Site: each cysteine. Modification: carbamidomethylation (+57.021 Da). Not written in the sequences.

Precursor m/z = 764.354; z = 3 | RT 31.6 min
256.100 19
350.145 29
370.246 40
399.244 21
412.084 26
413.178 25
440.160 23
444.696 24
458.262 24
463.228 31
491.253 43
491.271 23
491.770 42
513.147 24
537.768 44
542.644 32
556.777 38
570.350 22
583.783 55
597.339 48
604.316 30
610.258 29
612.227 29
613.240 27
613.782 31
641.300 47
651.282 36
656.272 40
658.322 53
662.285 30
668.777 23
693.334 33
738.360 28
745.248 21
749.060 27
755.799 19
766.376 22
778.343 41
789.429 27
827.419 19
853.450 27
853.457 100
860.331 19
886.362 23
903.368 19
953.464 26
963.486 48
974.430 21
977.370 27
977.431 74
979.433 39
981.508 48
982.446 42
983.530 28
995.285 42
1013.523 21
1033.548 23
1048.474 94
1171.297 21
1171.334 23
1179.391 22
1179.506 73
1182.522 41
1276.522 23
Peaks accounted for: 778.343: y6 | 977.431: y8 +AQ | 1048.474: y9 +A | 1179.506: y10 +M | 597.339: b7 | 853.450: b9 +QQ | 981.508: b10 +Q | 444.696: y7-H2O++ | 903.368: y15-NH3++ | 963.486: b10-H2O
Best hit: IGAVGAQQQQMMAAQQQMDEK, 90%
Modified residues: none | Calculated monoisotopic mass: 2290.0504 Da | Matched intensity: 23% | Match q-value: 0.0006 | Protein: Uncharacterized protein (CHLRE_16g668350v5, A8ISL9) | Protein positions: 160-180 | Protein's organism: Chlamydomonas reinhardtii | Order not fixed by the main ion series: I1-Q7, A14-Q15, Q16-K21

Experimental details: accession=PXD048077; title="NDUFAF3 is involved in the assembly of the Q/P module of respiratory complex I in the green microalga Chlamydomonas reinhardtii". Taxonomy: Chlamydomonas reinhardtii. The sample: material: purified mitochondria; extract: immunoprecipitation eluate. Enzyme used for proteolysis: trypsin. Spectra from Q Exactive.